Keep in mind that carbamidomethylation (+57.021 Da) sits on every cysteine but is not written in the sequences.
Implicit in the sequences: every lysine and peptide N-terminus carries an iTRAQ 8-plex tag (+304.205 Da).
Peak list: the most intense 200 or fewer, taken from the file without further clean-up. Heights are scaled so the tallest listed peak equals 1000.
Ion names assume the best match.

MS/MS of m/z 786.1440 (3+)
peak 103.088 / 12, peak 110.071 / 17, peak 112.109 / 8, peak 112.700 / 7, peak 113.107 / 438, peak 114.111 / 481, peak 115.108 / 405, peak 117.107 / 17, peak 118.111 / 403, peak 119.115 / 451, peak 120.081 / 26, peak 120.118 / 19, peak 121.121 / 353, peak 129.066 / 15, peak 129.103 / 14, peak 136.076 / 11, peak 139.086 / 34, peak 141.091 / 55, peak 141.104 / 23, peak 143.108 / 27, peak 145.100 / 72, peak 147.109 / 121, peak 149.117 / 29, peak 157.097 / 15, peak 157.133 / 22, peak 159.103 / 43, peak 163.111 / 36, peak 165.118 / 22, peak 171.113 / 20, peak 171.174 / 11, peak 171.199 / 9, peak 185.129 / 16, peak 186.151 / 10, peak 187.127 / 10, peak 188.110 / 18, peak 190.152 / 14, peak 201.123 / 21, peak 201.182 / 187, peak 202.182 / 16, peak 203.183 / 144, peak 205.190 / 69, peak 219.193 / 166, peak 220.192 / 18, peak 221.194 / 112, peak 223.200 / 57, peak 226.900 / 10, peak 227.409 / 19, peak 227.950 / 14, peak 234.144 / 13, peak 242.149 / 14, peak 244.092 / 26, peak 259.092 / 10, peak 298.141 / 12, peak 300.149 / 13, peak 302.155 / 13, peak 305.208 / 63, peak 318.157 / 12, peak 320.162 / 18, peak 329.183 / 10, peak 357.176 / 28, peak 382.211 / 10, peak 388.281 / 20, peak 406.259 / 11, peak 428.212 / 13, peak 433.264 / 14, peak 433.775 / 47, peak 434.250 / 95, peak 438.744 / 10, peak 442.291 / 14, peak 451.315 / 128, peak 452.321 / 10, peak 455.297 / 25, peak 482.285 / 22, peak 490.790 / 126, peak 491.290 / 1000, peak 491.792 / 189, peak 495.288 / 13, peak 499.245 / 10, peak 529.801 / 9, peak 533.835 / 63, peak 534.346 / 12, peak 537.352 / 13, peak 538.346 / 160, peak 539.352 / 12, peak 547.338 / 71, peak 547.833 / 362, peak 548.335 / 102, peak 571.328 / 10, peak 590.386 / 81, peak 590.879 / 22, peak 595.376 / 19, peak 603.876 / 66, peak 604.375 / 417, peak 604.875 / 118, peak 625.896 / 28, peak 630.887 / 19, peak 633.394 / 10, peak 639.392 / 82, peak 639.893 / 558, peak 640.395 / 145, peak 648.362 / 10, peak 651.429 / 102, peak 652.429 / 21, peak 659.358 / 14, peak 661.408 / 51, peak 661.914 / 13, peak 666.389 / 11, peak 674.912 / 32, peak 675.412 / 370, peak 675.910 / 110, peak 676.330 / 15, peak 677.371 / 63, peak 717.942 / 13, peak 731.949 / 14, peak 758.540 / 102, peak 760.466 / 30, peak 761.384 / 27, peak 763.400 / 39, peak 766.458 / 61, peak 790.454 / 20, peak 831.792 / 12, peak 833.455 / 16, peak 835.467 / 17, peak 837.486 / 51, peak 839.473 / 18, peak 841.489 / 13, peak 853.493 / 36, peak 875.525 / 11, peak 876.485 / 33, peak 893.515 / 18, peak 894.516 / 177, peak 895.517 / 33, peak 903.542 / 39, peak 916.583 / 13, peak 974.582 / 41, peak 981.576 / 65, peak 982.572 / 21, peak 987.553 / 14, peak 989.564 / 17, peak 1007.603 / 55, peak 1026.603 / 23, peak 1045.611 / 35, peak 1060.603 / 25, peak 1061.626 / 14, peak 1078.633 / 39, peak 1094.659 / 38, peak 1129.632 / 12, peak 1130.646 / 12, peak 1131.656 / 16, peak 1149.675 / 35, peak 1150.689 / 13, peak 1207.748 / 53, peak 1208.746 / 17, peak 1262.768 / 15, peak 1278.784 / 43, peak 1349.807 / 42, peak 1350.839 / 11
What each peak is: y1 (451.315), y2 (538.346), y3 (651.429), y4 (766.458), y5 (837.486), y6 (894.516), y7 (1007.603), y8 (1078.633), y9 (1149.675), y10 (1262.768), b1 (434.250), b2^2 (433.775), b3 (981.576), b3^2 (491.290), b4 (1094.659), b4^2 (547.833), b5 (1207.748), b5^2 (604.375), b6 (1278.784), b6^2 (639.893), b7 (1349.807), b7^2 (675.412), b8^2 (731.949), b9^2 (760.466), b11^2 (853.493), y7-18^2 (495.288), y9-18 (1131.656), b3-18^2 (482.285), b5-18^2 (595.376), b6-18^2 (630.887), a1 (406.259), internal-GA (129.066), internal-LA-28 (157.133), internal-IG (171.113), internal-LA (185.129), internal-LS (201.123), internal-AIG (242.149), internal-GAD (244.092), internal-IGAD (357.176), internal-KD (548.335), tag ion (305.208), tag reporter (113.107), tag reporter (114.111), tag reporter (115.108), tag reporter (117.107), tag reporter (118.111), tag reporter (119.115), tag reporter (120.118), tag reporter (121.121), y1 13C (452.321), b3^2 13C (491.792), y2 13C (539.352), b5^2 13C (604.875), b6^2 13C (640.395), y3 13C (652.429), b7^2 13C (675.910), y6 13C (895.517), b3 13C (982.572), b5 13C (1208.746)
ID: EKDILAAIGADLSK
Match confidence: confident
Precursor mass error: -1.7 ppm; Intensity explained: 71%; From protein: Aldehyde dehydrogenase (ALDH3A2, A0A452GBB7); Location: 38-51; Species: Capra hircus; Order taken from the database: none

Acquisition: Sample source (organism): Capra hircus. Sample details: strain: Anhui white goat; material: ovary; itraq mix: prepubertal and pubertal ovaries. Cleavage enzyme: trypsin. Acquisition instrument: Q Exactive HF.